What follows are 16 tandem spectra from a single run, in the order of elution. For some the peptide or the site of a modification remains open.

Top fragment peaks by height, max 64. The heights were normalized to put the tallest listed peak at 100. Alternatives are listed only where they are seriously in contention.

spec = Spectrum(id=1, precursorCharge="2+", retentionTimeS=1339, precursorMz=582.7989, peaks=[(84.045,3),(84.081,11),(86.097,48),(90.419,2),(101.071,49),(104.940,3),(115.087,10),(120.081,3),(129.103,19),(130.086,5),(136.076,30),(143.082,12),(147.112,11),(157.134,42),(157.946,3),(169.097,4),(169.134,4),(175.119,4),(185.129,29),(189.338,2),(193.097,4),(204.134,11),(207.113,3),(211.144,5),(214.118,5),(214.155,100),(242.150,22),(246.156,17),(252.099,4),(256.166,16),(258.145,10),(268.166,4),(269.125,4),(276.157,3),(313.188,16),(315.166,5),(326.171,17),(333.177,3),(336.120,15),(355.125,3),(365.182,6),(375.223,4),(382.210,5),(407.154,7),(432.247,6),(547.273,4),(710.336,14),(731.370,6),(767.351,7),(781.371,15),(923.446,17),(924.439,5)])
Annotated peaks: 147.11 -> y1 +K | 276.16 -> y2 +E | 375.22 -> y3 +V | 710.34 -> y6 +GYD | 781.37 -> y7 +A | 923.45 -> y9 +AA | 242.15 -> b2 +[Carbamidomethyl]-AL | 313.19 -> b3 +A | 129.10 -> y1-H2O | 130.09 -> y1-NH3 | 258.15 -> y2-H2O | 101.07 -> a1 | 214.16 -> a2 | 115.09 -> internal AA-CO | 143.08 -> internal AA | 157.13 -> internal LA-CO | 185.13 -> internal LA | 214.12 -> internal AAA | 256.17 -> internal LAA | 336.12 -> internal GYD | 407.15 -> internal AGYD | 84.05 -> imm. E-H2O | 84.08 -> imm. K-NH3 | 86.10 -> imm. L/I | 136.08 -> imm. Y
Peptide: [Carbamidomethyl]-ALAAAGYDVEK, moderate

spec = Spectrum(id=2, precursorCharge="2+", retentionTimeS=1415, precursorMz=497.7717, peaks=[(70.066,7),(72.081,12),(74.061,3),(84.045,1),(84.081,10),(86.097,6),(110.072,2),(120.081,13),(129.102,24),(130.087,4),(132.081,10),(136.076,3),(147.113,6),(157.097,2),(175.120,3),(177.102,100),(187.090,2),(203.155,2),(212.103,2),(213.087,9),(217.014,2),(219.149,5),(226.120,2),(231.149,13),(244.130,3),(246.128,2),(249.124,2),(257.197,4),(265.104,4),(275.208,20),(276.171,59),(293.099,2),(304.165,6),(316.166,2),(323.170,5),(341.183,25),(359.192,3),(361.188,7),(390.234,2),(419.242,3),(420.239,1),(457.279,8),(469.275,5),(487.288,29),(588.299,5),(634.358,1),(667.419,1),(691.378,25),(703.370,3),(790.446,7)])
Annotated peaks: 147.11 -> y1 +K | 275.21 -> y2 +K | 390.23 -> y3 +D | 487.29 -> y4 +P | 634.36 -> y5 +F | 691.38 -> y6 +G | 790.45 -> y7 +V | 304.17 -> b2 +[Carbamidomethyl]-FV | 361.19 -> b3 +G | 129.10 -> y1-H2O | 130.09 -> y1-NH3 | 257.20 -> y2-H2O | 469.28 -> y4-H2O | 177.10 -> a1 | 276.17 -> a2 | 157.10 -> internal VG | 213.09 -> internal PD | 244.13 -> internal DK | 341.18 -> internal PDK | 70.07 -> imm. P | 72.08 -> imm. V | 84.08 -> imm. K-NH3 | 120.08 -> imm. F
Peptide: [Carbamidomethyl]-FVGFPDKK, high
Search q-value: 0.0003; Protein match: Hyaluronan and proteoglycan link protein 1 (Hapln1, Q9QUP5); Location: 336-343; Order not shown by the fragments: none

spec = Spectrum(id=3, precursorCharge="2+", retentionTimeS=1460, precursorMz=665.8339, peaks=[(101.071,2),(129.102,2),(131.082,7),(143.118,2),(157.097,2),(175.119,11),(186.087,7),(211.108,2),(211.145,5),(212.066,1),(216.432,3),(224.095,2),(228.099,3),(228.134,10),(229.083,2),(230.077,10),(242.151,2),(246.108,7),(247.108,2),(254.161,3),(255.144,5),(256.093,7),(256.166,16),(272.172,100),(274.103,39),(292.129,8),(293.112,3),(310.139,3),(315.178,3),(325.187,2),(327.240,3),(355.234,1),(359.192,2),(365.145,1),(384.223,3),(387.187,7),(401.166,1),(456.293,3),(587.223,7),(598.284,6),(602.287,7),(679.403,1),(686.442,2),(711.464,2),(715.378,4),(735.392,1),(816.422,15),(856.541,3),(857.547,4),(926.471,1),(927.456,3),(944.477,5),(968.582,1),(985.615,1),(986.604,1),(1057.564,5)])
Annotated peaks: 175.12 -> y1 +R | 272.17 -> y2 +P | 602.29 -> y5 +TND | 715.38 -> y6 +I | 816.42 -> y7 +T | 1057.56 -> y9 +LQ | 274.10 -> b2 +[Carbamidomethyl]-TD | 387.19 -> b3 +L | 944.48 -> b8 | 254.16 -> y2-H2O | 255.14 -> y2-NH3 | 256.09 -> b2-H2O | 598.28 -> b5-H2O | 131.08 -> a1 | 246.11 -> a2 | 359.19 -> a3 | 230.08 -> internal ND | 242.15 -> internal LQ | 101.07 -> imm. Q
Peptide: [Carbamidomethyl]-TDLQTITNDPR, moderate

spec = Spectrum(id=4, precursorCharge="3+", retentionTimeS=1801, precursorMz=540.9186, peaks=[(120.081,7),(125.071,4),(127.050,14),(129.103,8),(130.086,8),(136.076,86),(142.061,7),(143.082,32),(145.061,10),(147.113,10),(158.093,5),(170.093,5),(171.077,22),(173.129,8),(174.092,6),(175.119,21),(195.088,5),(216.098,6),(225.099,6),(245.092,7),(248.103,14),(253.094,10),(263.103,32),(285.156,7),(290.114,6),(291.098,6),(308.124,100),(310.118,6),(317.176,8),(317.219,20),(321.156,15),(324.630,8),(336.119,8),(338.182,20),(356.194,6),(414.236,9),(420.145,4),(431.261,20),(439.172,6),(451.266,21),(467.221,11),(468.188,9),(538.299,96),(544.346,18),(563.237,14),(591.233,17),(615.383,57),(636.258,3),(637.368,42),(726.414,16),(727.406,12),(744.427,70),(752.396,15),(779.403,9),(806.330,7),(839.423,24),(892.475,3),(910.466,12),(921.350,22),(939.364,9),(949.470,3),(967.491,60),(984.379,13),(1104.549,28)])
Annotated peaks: 175.12 -> y1 +R | 338.18 -> y2 +Y | 451.27 -> y3 +L | 538.30 -> y4 +S | 637.37 -> y5 +V | 752.40 -> y6 +D | 839.42 -> y7 +S | 910.47 -> y8 +A | 967.49 -> y9 +G | 1104.55 -> y10 +H | 216.10 -> b2 +[Carbamidomethyl]-GT | 984.38 -> b9 | 158.09 -> y1-NH3 | 321.16 -> y2-NH3 | 949.47 -> y9-H2O | 636.26 -> b5-H2O | 195.09 -> internal HG | 225.10 -> internal DH-CO | 253.09 -> internal DH | 439.17 -> internal WDH | 136.08 -> imm. Y
Peptide: [Carbamidomethyl]-GTWDHGASDVSLYR, moderate

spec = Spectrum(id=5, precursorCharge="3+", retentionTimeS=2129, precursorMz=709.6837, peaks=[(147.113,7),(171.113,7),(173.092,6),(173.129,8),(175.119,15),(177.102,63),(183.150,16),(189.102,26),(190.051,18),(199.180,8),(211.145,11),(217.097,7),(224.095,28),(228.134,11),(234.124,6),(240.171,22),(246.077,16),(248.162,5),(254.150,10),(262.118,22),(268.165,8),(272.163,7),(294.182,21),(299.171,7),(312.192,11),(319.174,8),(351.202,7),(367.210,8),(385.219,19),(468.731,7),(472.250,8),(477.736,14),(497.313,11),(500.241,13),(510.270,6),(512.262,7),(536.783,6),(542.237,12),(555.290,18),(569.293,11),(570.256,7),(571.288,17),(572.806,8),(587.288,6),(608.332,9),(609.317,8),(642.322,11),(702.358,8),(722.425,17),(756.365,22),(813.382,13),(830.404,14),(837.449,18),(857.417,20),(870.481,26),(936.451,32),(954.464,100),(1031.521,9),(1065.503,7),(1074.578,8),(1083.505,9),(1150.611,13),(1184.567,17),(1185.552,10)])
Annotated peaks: 147.11 -> y1 +K | 248.16 -> y2 +T | 385.22 -> y3 +H | 500.24 -> y4 +D | 571.29 -> y5 +A | 642.32 -> y6 +A | 756.37 -> y7 +N | 857.42 -> y8 +T | 954.46 -> y9 +P | 477.74 -> y9 2+ | 1083.51 -> y10 +E | 1184.57 -> y11 +T | 262.12 -> b2 +[Carbamidomethyl]-FG | 472.25 -> b4 +PL | 830.40 -> b8 | 367.21 -> y3-H2O | 936.45 -> y9-H2O | 468.73 -> y9-H2O 2+ | 1065.50 -> y10-H2O | 555.29 -> b5-H2O | 177.10 -> a1 | 234.12 -> a2 | 171.11 -> internal GI | 173.09 -> internal TA | 183.15 -> internal PL-CO | 211.15 -> internal PL | 254.15 -> internal GIT-H2O | 268.17 -> internal GPL | 272.16 -> internal GIT | 294.18 -> internal PLT-H2O | 312.19 -> internal PLT | 569.29 -> internal PLTAEG | 570.26 -> internal PTNAAD
Peptide: [Carbamidomethyl]-FGPLTAEGITEPTNAADHTK, moderate

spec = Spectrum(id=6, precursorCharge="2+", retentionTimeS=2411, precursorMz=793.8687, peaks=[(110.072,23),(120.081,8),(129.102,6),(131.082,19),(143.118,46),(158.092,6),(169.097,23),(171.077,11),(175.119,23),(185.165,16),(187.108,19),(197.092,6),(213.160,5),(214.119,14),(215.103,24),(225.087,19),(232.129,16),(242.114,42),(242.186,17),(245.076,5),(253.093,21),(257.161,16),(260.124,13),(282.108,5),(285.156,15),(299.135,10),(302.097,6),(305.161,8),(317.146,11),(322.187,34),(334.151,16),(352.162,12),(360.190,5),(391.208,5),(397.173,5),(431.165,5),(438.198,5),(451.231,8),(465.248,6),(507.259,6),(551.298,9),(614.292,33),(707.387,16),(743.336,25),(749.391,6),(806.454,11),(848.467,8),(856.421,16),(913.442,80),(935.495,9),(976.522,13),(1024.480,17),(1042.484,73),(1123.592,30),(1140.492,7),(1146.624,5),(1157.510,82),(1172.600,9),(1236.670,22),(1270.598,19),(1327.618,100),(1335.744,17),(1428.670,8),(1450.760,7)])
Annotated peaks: 175.12 -> y1 +R | 322.19 -> y2 +F | 451.23 -> y3 +E | 614.29 -> y4 +Y | 743.34 -> y5 +E | 856.42 -> y6 +L | 913.44 -> y7 +G | 1042.48 -> y8 +E | 1157.51 -> y9 +D | 1270.60 -> y10 +L | 1327.62 -> y11 +G | 1428.67 -> y12 +T | 260.12 -> b2 +[Carbamidomethyl]-TT | 317.15 -> b3 +G | 158.09 -> y1-NH3 | 305.16 -> y2-NH3 | 1024.48 -> y8-H2O | 1140.49 -> y9-NH3 | 242.11 -> b2-H2O | 299.14 -> b3-H2O | 131.08 -> a1 | 232.13 -> a2 | 245.08 -> internal DE | 302.10 -> internal DEG | 120.08 -> imm. F
Peptide: [Carbamidomethyl]-TTGLDEGLEYEFR, high
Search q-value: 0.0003; Protein match: Titin (Ttn, A2ASS6); Location: 26355-26367; Order not shown by the fragments: none

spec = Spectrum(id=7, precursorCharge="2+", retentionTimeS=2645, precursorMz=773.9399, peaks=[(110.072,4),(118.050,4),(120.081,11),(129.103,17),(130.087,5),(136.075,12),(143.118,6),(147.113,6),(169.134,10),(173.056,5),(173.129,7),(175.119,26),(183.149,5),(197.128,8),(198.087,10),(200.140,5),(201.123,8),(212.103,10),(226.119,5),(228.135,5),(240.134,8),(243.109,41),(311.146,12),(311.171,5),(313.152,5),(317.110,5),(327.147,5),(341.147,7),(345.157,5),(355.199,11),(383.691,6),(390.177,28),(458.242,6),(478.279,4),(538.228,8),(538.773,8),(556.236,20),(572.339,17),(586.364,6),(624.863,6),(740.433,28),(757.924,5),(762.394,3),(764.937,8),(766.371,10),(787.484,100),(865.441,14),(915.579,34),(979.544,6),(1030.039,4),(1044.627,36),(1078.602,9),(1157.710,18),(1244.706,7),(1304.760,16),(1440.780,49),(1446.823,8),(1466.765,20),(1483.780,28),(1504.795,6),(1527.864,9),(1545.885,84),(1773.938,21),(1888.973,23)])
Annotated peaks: 175.12 -> y1 +R | 478.28 -> y4 +GFV | 787.48 -> y7 +PVL | 915.58 -> y8 +K | 1044.63 -> y9 +E | 1157.71 -> y10 +L | 1304.76 -> y11 +F | 243.11 -> b2 +[Carbamidomethyl]-AN | 390.18 -> b3 +F | 764.94 -> parent-H2O 2+ | 355.20 -> internal EKP | 120.08 -> imm. F
Peptide: [Carbamidomethyl]-ANFLEKPVLGFVR, low

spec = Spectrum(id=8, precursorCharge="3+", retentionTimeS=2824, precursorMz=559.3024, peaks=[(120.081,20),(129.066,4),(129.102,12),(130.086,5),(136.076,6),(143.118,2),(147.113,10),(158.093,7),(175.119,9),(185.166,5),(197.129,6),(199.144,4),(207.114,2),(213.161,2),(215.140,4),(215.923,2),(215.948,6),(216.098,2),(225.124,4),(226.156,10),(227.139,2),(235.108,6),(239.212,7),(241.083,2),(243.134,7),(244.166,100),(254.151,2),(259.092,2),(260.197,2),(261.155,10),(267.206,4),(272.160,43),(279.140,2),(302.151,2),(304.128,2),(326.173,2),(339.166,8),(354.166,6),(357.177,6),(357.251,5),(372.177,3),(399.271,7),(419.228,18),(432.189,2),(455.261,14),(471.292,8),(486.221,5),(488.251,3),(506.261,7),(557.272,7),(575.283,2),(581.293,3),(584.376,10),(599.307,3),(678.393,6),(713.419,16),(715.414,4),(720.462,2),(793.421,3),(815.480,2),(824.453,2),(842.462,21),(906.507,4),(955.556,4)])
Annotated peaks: 147.11 -> y1 +K | 244.17 -> y2 +P | 357.25 -> y3 +L | 471.29 -> y4 +N | 584.38 -> y5 +L | 713.42 -> y6 +E | 842.46 -> y7 +E | 272.16 -> b2 +[Carbamidomethyl]-TL | 419.23 -> b3 +F | 506.26 -> b4 +S | 129.10 -> y1-H2O | 130.09 -> y1-NH3 | 226.16 -> y2-H2O | 227.14 -> y2-NH3 | 824.45 -> y7-H2O | 254.15 -> b2-H2O | 488.25 -> b4-H2O | 575.28 -> b5-H2O | 207.11 -> internal FS-CO | 215.14 -> internal IE-CO | 216.10 -> internal SQ | 225.12 -> internal IE-H2O | 235.11 -> internal FS | 241.08 -> internal EE-H2O | 243.13 -> internal IE | 259.09 -> internal EE | 339.17 -> internal ELN-H2O | 354.17 -> internal IEE-H2O | 357.18 -> internal ELN | 372.18 -> internal IEE | 486.22 -> internal EELN | 120.08 -> imm. F
Peptide: [Carbamidomethyl]-TLFSSQIEELNLPK, moderate

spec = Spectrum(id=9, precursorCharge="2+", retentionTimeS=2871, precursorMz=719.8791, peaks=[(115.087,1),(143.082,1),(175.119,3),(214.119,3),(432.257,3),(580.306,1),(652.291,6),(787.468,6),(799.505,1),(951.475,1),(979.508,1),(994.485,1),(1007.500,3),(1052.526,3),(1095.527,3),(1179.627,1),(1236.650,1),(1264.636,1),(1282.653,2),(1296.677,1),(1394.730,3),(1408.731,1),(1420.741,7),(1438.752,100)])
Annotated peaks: 175.12 -> y1 +R | 432.26 -> y4 +SLG | 787.47 -> y7 +LLE | 1296.68 -> y12 | 143.08 -> b2 +AA | 214.12 -> b3 +A | 652.29 -> b7 | 1007.50 -> b10 +LLE | 1264.64 -> b13 +SLG | 994.49 -> y9-NH3 | 1095.53 -> y10-NH3 | 115.09 -> a2 | 979.51 -> a10 | 1236.65 -> a13 | 1438.75 -> parent
Peptide: AAAITSDLLESLGR + a sodium ion in place of a proton (+21.982 Da) (site open), low

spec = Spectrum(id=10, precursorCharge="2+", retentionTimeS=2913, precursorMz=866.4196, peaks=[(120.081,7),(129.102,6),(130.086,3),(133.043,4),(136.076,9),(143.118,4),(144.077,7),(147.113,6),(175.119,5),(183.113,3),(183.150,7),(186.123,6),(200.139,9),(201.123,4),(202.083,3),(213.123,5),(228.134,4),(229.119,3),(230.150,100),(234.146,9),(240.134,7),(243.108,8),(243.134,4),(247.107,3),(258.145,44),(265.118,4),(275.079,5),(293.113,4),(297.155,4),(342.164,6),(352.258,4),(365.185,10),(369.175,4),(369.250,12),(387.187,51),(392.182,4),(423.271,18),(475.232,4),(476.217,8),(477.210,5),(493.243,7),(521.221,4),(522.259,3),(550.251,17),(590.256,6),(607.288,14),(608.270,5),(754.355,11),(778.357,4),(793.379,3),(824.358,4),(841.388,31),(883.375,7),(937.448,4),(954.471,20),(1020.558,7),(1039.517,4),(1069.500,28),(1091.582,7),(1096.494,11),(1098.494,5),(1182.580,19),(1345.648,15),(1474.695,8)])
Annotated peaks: 147.11 -> y1 +K | 234.15 -> y2 +S | 365.19 -> y3 +M | 493.24 -> y4 +Q | 607.29 -> y5 +N | 754.36 -> y6 +F | 841.39 -> y7 +S | 954.47 -> y8 +L | 1069.50 -> y9 +D | 1182.58 -> y10 +L | 1345.65 -> y11 +Y | 1474.70 -> y12 +E | 258.15 -> b2 +[Carbamidomethyl]-SL | 387.19 -> b3 +E | 550.25 -> b4 +Y | 778.36 -> b6 +LD | 129.10 -> y1-H2O | 130.09 -> y1-NH3 | 475.23 -> y4-H2O | 476.22 -> y4-NH3 | 590.26 -> y5-NH3 | 824.36 -> y7-NH3 | 937.45 -> y8-NH3 | 240.13 -> b2-H2O | 369.18 -> b3-H2O | 230.15 -> a2 | 522.26 -> a4 | 183.11 -> internal LS-H2O | 201.12 -> internal LS | 229.12 -> internal LD | 243.11 -> internal NQ | 243.13 -> internal LE | 265.12 -> internal EY-CO | 293.11 -> internal EY | 392.18 -> internal YLD | 477.21 -> internal SFNQ | 521.22 -> internal EYLD | 120.08 -> imm. F | 136.08 -> imm. Y
Peptide: [Carbamidomethyl]-SLEYLDLSFNQMSK, moderate

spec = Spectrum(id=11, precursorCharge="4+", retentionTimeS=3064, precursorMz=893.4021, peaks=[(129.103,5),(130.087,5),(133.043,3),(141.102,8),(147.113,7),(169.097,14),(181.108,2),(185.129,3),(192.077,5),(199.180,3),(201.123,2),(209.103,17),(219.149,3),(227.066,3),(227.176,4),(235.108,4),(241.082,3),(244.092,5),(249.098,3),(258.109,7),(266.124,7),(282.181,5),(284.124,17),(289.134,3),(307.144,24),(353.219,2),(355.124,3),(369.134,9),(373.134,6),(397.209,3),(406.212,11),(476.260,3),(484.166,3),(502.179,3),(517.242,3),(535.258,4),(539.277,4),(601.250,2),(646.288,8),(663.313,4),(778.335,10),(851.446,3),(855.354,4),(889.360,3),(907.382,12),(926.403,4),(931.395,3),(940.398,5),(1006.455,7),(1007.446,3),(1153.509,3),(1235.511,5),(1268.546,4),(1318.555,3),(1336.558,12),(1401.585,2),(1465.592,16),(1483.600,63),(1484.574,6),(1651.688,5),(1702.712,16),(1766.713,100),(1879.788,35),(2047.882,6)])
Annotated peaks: 147.11 -> y1 +K | 307.14 -> y2 +C[Carbamidomethyl] | 406.21 -> y3 +V | 535.26 -> y4 +E | 663.31 -> y5 +Q | 778.34 -> y6 +D | 907.38 -> y7 +E | 1006.46 -> y8 +V | 1153.51 -> y9 +F | 1268.55 -> y10 +D | 209.10 -> b2 +AH | 369.13 -> b3 +C[Carbamidomethyl] | 926.40 -> b8 | 1235.51 -> b10 +H[Carbamidomethyl]D | 1336.56 -> b11 +T | 1483.60 -> b12 +M[Oxidation] | 1651.69 -> b14 +PA | 1766.71 -> b15 +D | 1879.79 -> b16 +L | 940.40 -> b16 2+ | 2047.88 -> b18 +PA | 129.10 -> y1-H2O | 130.09 -> y1-NH3 | 289.13 -> y2-H2O | 517.24 -> y4-H2O | 646.29 -> y5-NH3 | 1318.56 -> b11-H2O | 1465.59 -> b12-H2O | 1702.71 -> b15-CH4SO | 931.40 -> b16-H2O 2+ | 181.11 -> a2 | 141.10 -> internal PA-CO | 169.10 -> internal PA | 185.13 -> internal AI | 201.12 -> internal LS | 244.09 -> internal DQ | 258.11 -> internal QE | 282.18 -> internal LPA | 284.12 -> internal PAD | 353.22 -> internal PAIA | 355.12 -> internal EDQ-H2O | 373.13 -> internal EDQ | 397.21 -> internal PADL | 502.18 -> internal EDQE | 133.04 -> imm. C(cam)
Peptide: AHC[Carbamidomethyl]LSEVEH[Carbamidomethyl]DTM[Oxidation]PADLPAIAADFVEDQEVC[Carbamidomethyl]K, moderate; AHC[Carbamidomethyl]LSEVEHD[Carbamidomethyl]TM[Oxidation]PADLPAIAADFVEDQEVC[Carbamidomethyl]K, very low
These differ only in where the modification sits.

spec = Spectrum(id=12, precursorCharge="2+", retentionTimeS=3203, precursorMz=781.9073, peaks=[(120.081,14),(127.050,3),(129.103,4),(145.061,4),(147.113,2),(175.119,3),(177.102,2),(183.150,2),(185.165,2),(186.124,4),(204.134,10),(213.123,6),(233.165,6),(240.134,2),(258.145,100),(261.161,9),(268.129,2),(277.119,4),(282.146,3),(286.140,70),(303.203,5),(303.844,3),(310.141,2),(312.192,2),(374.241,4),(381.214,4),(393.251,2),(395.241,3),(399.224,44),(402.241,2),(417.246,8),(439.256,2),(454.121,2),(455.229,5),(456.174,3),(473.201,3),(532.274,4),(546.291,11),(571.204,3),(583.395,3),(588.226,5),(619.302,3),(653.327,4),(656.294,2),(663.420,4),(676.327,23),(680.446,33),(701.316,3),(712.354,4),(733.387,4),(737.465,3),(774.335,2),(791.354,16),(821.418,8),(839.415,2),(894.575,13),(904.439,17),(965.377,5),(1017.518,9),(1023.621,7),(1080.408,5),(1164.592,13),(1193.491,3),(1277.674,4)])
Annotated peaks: 147.11 -> y1 +K | 204.13 -> y2 +G | 303.20 -> y3 +V | 417.25 -> y4 +N | 532.27 -> y5 +D | 619.30 -> y6 +S | 676.33 -> y7 +G | 791.35 -> y8 +D | 904.44 -> y9 +L | 1017.52 -> y10 +L | 1164.59 -> y11 +F | 1277.67 -> y12 +I | 286.14 -> b2 +[Carbamidomethyl]-DI | 399.22 -> b3 +I | 546.29 -> b4 +F | 129.10 -> y1-H2O | 186.12 -> y2-H2O | 268.13 -> b2-H2O | 381.21 -> b3-H2O | 145.06 -> a1 | 258.15 -> a2 | 233.17 -> internal IF-CO | 261.16 -> internal IF | 374.24 -> internal IIF | 120.08 -> imm. F
Peptide: [Carbamidomethyl]-DIIFLLDGSDNVGK, moderate

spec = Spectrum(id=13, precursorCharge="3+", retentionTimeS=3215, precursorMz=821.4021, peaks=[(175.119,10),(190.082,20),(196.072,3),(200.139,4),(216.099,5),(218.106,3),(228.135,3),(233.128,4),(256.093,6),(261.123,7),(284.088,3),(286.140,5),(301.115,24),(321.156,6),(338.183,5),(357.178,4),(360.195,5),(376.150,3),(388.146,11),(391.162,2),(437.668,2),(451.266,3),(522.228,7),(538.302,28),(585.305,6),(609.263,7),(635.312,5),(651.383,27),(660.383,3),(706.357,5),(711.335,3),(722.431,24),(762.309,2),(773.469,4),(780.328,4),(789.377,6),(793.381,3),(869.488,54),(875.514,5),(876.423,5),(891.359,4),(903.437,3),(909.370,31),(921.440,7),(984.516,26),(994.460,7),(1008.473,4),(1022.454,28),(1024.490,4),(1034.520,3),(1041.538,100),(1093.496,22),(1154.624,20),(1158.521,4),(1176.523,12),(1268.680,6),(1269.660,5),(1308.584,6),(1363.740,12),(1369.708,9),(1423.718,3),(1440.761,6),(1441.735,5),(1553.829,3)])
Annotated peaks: 175.12 -> y1 +R | 338.18 -> y2 +Y | 451.27 -> y3 +L | 538.30 -> y4 +S | 651.38 -> y5 +I | 869.49 -> y7 +FA | 984.52 -> y8 +D | 1041.54 -> y9 +G | 1154.62 -> y10 +L | 1268.68 -> y11 +N | 1369.71 -> y12 +T | 1440.76 -> y13 +A | 1553.83 -> y14 +I | 301.12 -> b2 +[Carbamidomethyl]-DQ | 388.15 -> b3 +S | 780.33 -> b7 | 909.37 -> b8 +E | 1022.45 -> b9 +I | 1093.50 -> b10 +A | 1308.58 -> b12 +TN | 711.34 -> b13 2+ +L | 321.16 -> y2-NH3 | 1423.72 -> y13-NH3 | 284.09 -> b2-NH3 | 762.31 -> b7-H2O | 891.36 -> b8-H2O | 1176.52 -> b11-H2O | 994.46 -> a9 | 200.14 -> internal NL-CO | 216.10 -> internal QS | 228.14 -> internal NL | 286.14 -> internal LGD | 391.16 -> internal GDFA | 522.23 -> internal PASHE | 635.31 -> internal PASHEI
Peptide: [Carbamidomethyl]-DQSPASHEIATNLGDFAISLYR, moderate

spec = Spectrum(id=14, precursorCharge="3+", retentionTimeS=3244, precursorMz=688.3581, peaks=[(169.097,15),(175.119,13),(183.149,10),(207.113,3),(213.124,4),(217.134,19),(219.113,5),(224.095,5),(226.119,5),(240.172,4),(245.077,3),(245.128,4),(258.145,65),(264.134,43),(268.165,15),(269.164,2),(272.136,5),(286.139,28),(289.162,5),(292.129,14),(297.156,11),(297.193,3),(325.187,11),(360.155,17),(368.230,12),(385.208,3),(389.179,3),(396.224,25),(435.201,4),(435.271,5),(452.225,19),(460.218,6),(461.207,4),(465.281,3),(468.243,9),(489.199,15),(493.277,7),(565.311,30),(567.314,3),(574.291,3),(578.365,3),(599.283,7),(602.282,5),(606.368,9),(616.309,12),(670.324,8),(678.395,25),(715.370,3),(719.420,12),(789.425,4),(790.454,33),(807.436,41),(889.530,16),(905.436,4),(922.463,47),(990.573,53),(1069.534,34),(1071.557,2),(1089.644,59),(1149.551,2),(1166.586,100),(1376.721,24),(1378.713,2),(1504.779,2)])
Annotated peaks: 175.12 -> y1 +R | 289.16 -> y2 +N | 452.23 -> y3 +Y | 565.31 -> y4 +L | 678.40 -> y5 +I | 807.44 -> y6 +E | 922.46 -> y7 +D | 1069.53 -> y8 +F | 1166.59 -> y9 +P | 1376.72 -> y11 +PI | 1504.78 -> y13 +GA | 292.13 -> b2 +[Carbamidomethyl]-AY | 389.18 -> b3 +P | 460.22 -> b4 +A | 616.31 -> b6 +VG | 272.14 -> y2-NH3 | 435.20 -> y3-NH3 | 789.43 -> y6-H2O | 905.44 -> y7-NH3 | 1149.55 -> y9-NH3 | 715.37 -> y12-H2O 2+ | 264.13 -> a2 | 169.10 -> internal PA | 217.13 -> internal PF-CO | 226.12 -> internal GAP | 245.08 -> internal DE | 245.13 -> internal PF | 268.17 -> internal PAV | 325.19 -> internal PAVG | 360.16 -> internal PFD | 396.22 -> internal PAVGA | 489.20 -> internal PFDE | 493.28 -> internal PAVGAP | 602.28 -> internal PFDEI
Peptide: [Carbamidomethyl]-AYPAVGAPIPFDEILYNR, low

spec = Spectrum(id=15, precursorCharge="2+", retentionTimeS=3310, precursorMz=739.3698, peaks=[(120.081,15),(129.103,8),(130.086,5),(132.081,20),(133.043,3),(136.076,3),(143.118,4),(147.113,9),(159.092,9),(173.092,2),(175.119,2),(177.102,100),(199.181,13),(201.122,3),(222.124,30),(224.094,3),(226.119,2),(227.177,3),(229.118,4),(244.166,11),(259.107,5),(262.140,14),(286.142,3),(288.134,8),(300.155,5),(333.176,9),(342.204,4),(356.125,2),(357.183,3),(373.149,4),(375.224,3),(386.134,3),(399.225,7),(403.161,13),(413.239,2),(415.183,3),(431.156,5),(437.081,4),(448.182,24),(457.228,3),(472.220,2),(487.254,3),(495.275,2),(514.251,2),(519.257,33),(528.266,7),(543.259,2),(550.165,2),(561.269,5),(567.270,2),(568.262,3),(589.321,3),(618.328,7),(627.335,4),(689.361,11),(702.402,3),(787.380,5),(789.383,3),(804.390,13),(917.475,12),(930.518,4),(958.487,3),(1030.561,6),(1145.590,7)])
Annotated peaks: 147.11 -> y1 +K | 262.14 -> y2 +D | 333.18 -> y3 +A | 519.26 -> y4 +W | 618.33 -> y5 +V | 689.36 -> y6 +A | 804.39 -> y7 +D | 917.48 -> y8 +L | 1030.56 -> y9 +L | 1145.59 -> y10 +D | 448.18 -> b3 +[Carbamidomethyl]-FQD | 561.27 -> b4 +L | 789.38 -> b6 +LD | 129.10 -> y1-H2O | 130.09 -> y1-NH3 | 431.16 -> b3-NH3 | 543.26 -> b4-H2O | 177.10 -> a1 | 199.18 -> internal LL-CO | 201.12 -> internal DL-CO | 227.18 -> internal LL | 229.12 -> internal DL | 286.14 -> internal DAV | 300.16 -> internal LDA | 342.20 -> internal DLL | 373.15 -> internal WAD | 399.23 -> internal LDAV | 413.24 -> internal LLDA | 457.23 -> internal DLLD | 472.22 -> internal DAVW | 120.08 -> imm. F | 159.09 -> imm. W
Peptide: [Carbamidomethyl]-FQDLLDAVWADK, moderate

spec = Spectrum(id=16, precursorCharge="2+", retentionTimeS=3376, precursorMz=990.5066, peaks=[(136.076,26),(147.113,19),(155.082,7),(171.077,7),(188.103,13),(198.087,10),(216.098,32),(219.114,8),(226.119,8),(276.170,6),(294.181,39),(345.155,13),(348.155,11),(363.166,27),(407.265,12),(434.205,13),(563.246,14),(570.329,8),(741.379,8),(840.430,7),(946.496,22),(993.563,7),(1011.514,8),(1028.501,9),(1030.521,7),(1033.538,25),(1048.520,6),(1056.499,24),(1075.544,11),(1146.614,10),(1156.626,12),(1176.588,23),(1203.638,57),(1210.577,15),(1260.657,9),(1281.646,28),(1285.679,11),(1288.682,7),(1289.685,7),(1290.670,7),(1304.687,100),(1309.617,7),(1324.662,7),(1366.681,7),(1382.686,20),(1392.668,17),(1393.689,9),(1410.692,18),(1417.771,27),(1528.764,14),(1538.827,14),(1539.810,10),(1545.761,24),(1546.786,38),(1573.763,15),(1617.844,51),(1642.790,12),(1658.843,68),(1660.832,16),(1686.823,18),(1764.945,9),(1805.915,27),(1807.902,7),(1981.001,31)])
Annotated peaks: none
Peptide: no confident match

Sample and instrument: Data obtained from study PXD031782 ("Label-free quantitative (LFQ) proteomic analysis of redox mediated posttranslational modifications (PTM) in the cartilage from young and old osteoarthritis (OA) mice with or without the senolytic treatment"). Sample species: Mus musculus. The study asks whether intra-articular senolytic treatment (UBX0101, a p53/MDM2 interaction inhibitor) changes oxidative post-translational modifications (advanced glycation and lipoxidation end products) and protein abundance in knee joint cartilage of young and aged mice with surgically induced osteoarthritis. Young (10 week) and aged (19 month) male mice received anterior cruciate ligament transection and then vehicle or UBX0101 injections, and cartilage proteins were analysed by label-free proteomics. The sample: strain: C57BL/6; material: knee joint cartilage; health: osteoarthritis (anterior cruciate ligament transection). Protein cleavage by trypsin. Spectrometer: Q Exactive HF.